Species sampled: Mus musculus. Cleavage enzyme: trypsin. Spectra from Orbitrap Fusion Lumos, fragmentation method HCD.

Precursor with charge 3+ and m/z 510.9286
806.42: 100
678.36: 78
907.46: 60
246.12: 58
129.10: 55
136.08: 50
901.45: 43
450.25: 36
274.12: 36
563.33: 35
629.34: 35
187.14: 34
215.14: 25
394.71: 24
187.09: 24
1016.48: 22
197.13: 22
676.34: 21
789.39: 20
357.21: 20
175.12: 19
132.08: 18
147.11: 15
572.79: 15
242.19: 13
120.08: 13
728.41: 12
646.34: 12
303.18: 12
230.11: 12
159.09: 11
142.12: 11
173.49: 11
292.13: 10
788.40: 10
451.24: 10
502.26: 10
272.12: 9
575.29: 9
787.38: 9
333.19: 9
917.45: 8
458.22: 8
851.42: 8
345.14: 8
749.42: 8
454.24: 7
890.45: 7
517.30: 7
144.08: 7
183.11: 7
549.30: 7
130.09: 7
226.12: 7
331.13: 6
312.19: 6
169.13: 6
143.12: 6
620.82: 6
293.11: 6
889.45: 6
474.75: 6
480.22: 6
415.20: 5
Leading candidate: SWIKDPQTNQWK
Est. probability: 0.99
Formula: C70H103N19O20
Monoisotopic mass: 1529.7627 Da
Mass error: +0.8 ppm
Intensity explained: 31%
Cleavages seen: 8 of 11
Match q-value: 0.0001
Observed mass: 1529.764 Da
Peak identities: y1-H2O at 129.10, y1-NH3 at 130.09, y1 at 147.11, imm(W) at 159.09, a2 at 246.12, b2 at 274.12, y2 at 333.19, int(IKD) at 357.21, y9++ at 572.79, y4 at 575.29, y10-NH3++ at 620.82, y10++ at 629.34, y5 at 676.34, y6-NH3 at 787.38, y7 at 901.45, y8 at 1016.48